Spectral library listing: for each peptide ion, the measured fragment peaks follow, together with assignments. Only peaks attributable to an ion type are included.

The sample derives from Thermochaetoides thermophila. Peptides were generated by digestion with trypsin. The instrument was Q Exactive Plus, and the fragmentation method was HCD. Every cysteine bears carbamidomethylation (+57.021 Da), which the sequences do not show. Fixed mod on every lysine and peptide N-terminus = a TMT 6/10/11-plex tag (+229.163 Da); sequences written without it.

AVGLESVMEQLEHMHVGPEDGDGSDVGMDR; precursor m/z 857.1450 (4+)
104.053 [19] = immonium M, 110.071 [24] = immonium H, 175.118 [26] = y1, 230.169 [18] = intact tag, 457.296 [26] = b3, 478.206 [25] = y4,
570.380 [46] = b4, 577.275 [52] = y5, 675.266 [20] = y13++, 692.302 [13] = y6, 699.423 [65] = b5, 768.444 [59] = b6-H2O,
786.455 [100] = b6, 826.928 [25] = b13++, 836.355 [62] = y8, 867.513 [23] = b7-H2O, 885.523 [69] = b7, 892.450 [26] = b14++,
955.890 [19] = y18++, 960.977 [24] = b15++, 961.478 [33] = b15++ iso1, 1008.403 [58] = y10, 1010.513 [14] = b16++, 1016.562 [22] = b8,
1039.022 [14] = b17++, 1123.432 [30] = y11, 1132.470 [16] = y21-NH3++, 1145.609 [15] = b9, 1205.499 [16] = y22++, 1271.023 [19] = y23++,
1349.521 [14] = y13, 1406.545 [49] = y14
Est. probability: 99%